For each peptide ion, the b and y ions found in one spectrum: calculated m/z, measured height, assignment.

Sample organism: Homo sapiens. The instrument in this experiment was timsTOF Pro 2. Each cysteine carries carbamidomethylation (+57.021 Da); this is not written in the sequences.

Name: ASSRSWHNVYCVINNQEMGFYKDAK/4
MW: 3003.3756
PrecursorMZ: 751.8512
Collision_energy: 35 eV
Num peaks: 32
406.694 372 b7++
414.716 256 y7++
461.272 298 y4
463.715 999 b8++
513.249 500 b9++
594.781 496 b10++
608.787 538 y10++
624.335 430 y5
674.796 325 b11++
675.321 410 b6
722.830 500 y12++
724.330 465 b12++
771.404 236 y6
780.872 403 b13++
812.380 236 b7
828.425 197 y7
828.906 267 y14++
837.894 356 b14++
894.915 465 b15++
908.921 240 y15++
958.945 465 b16++
959.466 321 y8
990.453 410 y16++
1023.466 139 b17++
1025.491 197 b9
1039.987 267 y17++
1088.508 132 y9
1117.497 294 b19++
1191.031 190 b20++
1216.567 267 y10
1330.610 89 y11
1348.585 124 b11

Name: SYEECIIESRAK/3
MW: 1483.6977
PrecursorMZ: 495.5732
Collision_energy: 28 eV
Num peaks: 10
251.103 643 b2
461.283 897 y4
488.766 999 y8++
553.287 622 y9++
590.326 883 y5
617.808 862 y10++
699.340 814 y11++
703.410 876 y6
816.494 581 y7
976.524 650 y8

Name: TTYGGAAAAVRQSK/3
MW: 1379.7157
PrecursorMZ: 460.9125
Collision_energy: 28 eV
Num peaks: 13
203.103 351 b2
380.227 779 y7++
479.775 396 y10++
508.286 457 y11++
518.305 485 y4
589.817 412 y12++
617.373 481 y5
688.410 999 y6
759.447 481 y7
830.484 224 y8
901.521 82 y9
958.543 546 y10
1015.564 330 y11

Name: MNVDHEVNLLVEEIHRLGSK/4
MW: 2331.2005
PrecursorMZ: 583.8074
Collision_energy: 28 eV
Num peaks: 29
345.159 496 b3
349.209 435 y6++
413.182 445 b7++
460.186 34 b4
470.203 435 b8++
470.272 493 y8++
526.745 999 b9++
534.793 887 y9++
560.352 323 y5
583.287 336 b10++
584.328 646 y10++
597.245 360 b5
640.870 683 y11++
697.410 849 y6
697.412 415 y12++
726.288 187 b6
754.433 299 y13++
803.967 289 y14++
810.494 217 y7
825.356 245 b7
868.489 428 y15++
937.018 320 y16++
939.399 340 b8
939.537 170 y8
994.532 224 y17++
1052.483 82 b9
1068.580 190 y9
1165.567 299 b10
1167.648 173 y10

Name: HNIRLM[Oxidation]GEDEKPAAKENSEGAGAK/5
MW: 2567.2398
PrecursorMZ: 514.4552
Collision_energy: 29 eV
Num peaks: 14
252.109 956 b2
403.230 999 y5
495.746 818 y10++
541.756 905 b9++
566.783 898 y12++
606.277 825 b10++
619.305 434 y7
670.325 876 b11++
733.348 731 y8
862.390 326 y9
975.479 630 b17++
990.485 543 y10
1132.559 731 y12
1211.574 565 b23++

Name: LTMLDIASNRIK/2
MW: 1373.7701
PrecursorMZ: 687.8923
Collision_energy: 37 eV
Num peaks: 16
260.197 351 y2
346.180 301 b3
459.264 445 b4
530.341 257 y4
574.291 623 b5
617.373 542 y5
687.375 229 b6
688.410 999 y6
758.412 420 b7
801.494 282 y7
845.444 238 b8
916.521 742 y8
1029.605 564 y9
1160.646 310 y10
1228.672 166 b11
1261.693 229 y11

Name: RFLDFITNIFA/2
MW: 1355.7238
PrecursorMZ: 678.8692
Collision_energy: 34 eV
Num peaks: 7
237.123 317 y2
532.288 372 b4
679.356 500 b5
792.440 548 b6
893.488 324 b7
1007.531 999 b8
1120.615 376 b9

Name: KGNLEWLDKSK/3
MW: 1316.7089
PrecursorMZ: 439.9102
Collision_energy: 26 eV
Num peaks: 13
300.167 455 b3
362.240 524 y3
388.719 569 y6++
413.251 89 b4
477.267 804 y4
509.782 390 y8++
542.293 548 b5
586.309 370 b10++
590.351 999 y5
728.373 223 b6
776.430 463 y6
905.473 548 y7
956.484 199 b8

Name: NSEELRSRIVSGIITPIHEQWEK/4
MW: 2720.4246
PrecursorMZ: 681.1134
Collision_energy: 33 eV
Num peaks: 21
428.701 464 y6++
533.769 437 y8++
584.293 330 y9++
590.293 389 y4
636.339 562 b11++
664.849 397 b12++
697.377 531 y11++
719.336 397 y5
721.392 810 b13++
777.934 810 b14++
816.385 142 b7
828.457 452 b15++
856.395 999 y6
875.480 303 y15++
876.984 330 b16++
933.526 385 b17++
969.479 350 y7
1002.055 346 b18++
1066.532 405 y8
1075.097 393 y18++
1167.579 271 y9

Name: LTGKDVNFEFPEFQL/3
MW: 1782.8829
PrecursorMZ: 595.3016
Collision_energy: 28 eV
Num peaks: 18
364.701 685 b7++
407.229 453 y3
502.756 999 b9++
515.282 354 b5
614.351 128 b6
624.817 981 b11++
633.324 488 y5
689.338 587 b12++
728.394 372 b7
780.393 320 y6
826.901 552 b14++
835.907 407 y14++
875.462 290 b8
909.435 261 y7
1004.505 383 b9
1056.504 679 y8
1151.573 250 b10
1377.668 354 b12